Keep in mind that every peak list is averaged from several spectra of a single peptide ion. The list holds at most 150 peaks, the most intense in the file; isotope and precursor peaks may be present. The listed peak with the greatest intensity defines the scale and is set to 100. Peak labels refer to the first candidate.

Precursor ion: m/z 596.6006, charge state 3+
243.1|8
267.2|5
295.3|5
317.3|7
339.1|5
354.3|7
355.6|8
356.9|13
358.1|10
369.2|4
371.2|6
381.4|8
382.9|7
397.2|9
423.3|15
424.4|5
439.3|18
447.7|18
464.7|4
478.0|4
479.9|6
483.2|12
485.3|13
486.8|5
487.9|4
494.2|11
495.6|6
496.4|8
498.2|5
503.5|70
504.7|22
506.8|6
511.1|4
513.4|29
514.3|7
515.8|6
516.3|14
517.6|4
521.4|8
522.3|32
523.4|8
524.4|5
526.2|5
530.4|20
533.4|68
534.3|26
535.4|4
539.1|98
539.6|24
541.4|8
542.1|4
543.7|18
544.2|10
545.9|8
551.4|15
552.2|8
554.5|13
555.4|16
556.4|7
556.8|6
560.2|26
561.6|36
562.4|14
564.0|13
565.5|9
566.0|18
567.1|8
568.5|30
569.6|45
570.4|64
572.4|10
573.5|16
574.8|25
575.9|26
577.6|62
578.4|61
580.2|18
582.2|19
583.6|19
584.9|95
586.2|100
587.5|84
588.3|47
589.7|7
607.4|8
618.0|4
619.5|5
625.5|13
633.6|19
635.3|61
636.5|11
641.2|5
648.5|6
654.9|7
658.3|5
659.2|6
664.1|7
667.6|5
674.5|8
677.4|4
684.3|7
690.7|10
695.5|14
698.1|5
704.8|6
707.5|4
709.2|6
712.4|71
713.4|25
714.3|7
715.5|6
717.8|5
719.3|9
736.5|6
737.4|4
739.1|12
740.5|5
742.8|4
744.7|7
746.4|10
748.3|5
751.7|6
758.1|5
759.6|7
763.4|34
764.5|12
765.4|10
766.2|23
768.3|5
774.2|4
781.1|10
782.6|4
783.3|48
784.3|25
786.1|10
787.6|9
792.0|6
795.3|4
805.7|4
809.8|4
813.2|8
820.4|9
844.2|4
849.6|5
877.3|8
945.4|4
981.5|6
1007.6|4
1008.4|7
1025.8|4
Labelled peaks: y6 (712.4), y7 +A (783.3), y9^2+ +NQ (513.4), y10^2+ +Q (577.6), b4 (522.3), b5 +I (635.3), b6 +Q (763.4), b7^2+ +N (439.3), b8^2+ +Q (503.5), b9^2+ +A (539.1), y5-H2O (580.2), b6-NH3 (746.4), b12-H2O^2+ (695.5), b4 13C (523.4), y6 13C (713.4), b6 13C (764.5), y7 13C (784.3)
Peptide call: M(ox)FQVIQNQANGC(cam)SM(ox)K, high
Modifications: oxidation on M1, carbamidomethylation on C12 and oxidation on M14
Formula: C72H118N22O25S3
Calculated mass: 1786.7801 Da
Share of listed intensity explained: 27%
Protein: Small ribosomal subunit protein eS1A (rps101, Q09781)
Organism: Schizosaccharomyces pombe
Residues the ladder does not order: M1-V4, N10-K15

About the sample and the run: This sample is of Schizosaccharomyces pombe origin. Fragmentation mode: CID. MS2 resolution: low (0.5 m/z tolerance).